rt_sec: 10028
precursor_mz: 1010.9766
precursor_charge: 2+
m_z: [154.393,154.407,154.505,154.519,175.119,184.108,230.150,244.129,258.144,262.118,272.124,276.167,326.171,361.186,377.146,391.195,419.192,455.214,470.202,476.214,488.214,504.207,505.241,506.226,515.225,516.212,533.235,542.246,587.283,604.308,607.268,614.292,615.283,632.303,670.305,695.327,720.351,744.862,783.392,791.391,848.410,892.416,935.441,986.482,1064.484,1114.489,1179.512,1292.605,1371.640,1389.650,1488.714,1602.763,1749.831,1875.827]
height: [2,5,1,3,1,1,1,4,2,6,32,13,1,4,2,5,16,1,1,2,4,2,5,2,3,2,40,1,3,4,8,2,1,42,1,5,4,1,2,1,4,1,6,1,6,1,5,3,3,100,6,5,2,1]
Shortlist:
1. [Carbamidomethyl]-VDFNVPLDDTGAITDDTR (confidence 0.60)
2. VD[Carbamidomethyl]FNVPLDDTGAITDDTR (confidence 0.10)
Measured neutral mass: 2019.939 Da
Interpreted peaks (first sequence):
175.119: y1
244.129: a2
262.118: int(FN)
272.124: b2
276.167: y2
326.171: int(PLD)
361.186: int(FNV)
377.146: int(DFN)
391.195: y3
419.192: b3
476.214: int(DFNV)
488.214: y4-H2O
505.241: a4
515.225: b4-H2O
516.212: b4-NH3
533.235: b4
542.246: int(PLDDT)
604.308: a5
607.268: y5
614.292: b5-H2O
615.283: b5-NH3
632.303: b5
695.327: y13²⁺
720.351: y6
744.862: y14²⁺
791.391: y7
848.410: y8
1064.484: y10
1179.512: y11
1292.605: y12
1371.640: y13-H2O
1389.650: y13
1488.714: y14
1602.763: y15
1749.831: y16

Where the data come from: Peptides were produced with trypsin as the protease. Instrument used: Q Exactive. Fragmentation used: HCD.